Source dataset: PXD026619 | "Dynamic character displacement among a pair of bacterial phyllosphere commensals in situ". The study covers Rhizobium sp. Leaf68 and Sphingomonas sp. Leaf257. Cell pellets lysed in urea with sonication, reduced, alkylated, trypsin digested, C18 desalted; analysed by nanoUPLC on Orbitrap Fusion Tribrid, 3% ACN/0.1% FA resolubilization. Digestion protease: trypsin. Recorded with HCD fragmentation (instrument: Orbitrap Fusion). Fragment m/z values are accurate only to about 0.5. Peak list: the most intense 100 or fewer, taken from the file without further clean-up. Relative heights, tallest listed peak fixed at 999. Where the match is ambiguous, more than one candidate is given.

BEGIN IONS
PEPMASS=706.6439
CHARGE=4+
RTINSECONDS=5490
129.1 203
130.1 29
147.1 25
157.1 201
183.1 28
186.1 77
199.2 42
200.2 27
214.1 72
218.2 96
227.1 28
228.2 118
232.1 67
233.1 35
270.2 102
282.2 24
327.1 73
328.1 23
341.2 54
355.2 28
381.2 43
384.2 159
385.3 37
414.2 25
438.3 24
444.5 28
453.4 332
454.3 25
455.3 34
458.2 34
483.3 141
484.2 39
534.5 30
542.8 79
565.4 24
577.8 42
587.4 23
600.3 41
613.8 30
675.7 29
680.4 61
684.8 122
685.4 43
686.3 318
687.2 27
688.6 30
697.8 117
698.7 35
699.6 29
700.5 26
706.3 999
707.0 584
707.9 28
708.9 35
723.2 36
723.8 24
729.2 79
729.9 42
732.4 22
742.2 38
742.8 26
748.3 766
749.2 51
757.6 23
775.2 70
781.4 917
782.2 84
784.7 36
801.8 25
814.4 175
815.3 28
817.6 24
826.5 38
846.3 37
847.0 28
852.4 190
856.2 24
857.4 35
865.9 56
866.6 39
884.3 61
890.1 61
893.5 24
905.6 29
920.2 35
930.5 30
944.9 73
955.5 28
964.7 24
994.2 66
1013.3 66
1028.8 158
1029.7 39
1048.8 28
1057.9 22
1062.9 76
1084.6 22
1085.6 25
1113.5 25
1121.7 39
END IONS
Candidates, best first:
1. [+43.0058]-ILNVVGEPIDERGPVATDLRAPIHAK, highly likely
Theoretical neutral mass: 2822.5403 Da
Precursor error: +2.2 ppm
Bonds covered: 11 of 25
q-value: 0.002
Measured neutral mass: 2822.546 Da
Residues whose order the peaks leave open: P8-D18, L19-I23
Marked peaks: a(1) or y(1)-H2O 129.1, y(1) 147.1, b(1) 157.1, y(2) 218.2, b(2) 270.2, y(3) 355.2, b(3) 384.2, b(3) M+1 385.3, y(8)++ 453.4, b(4) 483.3, b(4) M+1 484.2, y(19)+++ 686.3, y(20)+++ 729.2, y(21)+++ 748.3, y(22)+++ 781.4, y(23)+++ 814.4, y(24)+++ or b(16)++ 852.4, y(8) 905.6, y(19)++ 1028.8